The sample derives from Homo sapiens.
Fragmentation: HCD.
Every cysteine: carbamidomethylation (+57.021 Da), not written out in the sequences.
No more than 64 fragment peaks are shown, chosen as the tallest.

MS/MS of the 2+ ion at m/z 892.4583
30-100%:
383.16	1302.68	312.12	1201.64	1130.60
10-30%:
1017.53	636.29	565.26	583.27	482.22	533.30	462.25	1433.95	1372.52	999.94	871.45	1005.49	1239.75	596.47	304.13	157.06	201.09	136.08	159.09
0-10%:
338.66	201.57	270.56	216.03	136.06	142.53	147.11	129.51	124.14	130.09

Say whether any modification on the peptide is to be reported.
Yes, the following: cyclisation to pyroglutamate on the N-terminus.

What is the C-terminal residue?
K, that is, lysine.

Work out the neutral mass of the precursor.
1782.902 Da, from (m/z − 1.00728) × 2.

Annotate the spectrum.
{"147.11": "y1", "462.25": "y4", "533.30": "y5", "1017.53": "y9", "1130.60": "y10", "1201.64": "y11", "1302.68": "y12", "312.12": "b3", "383.16": "b4", "482.22": "b5", "583.27": "b6", "130.09": "y1-NH3", "871.45": "y8-NH3", "565.26": "b6-H2O", "636.29": "b7-H2O", "201.09": "internal AE"}

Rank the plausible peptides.
[Gln->pyro-Glu]-QAEAVTALEQQVASLDK (99%)

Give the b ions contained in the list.
b3, b4, b5 and b6.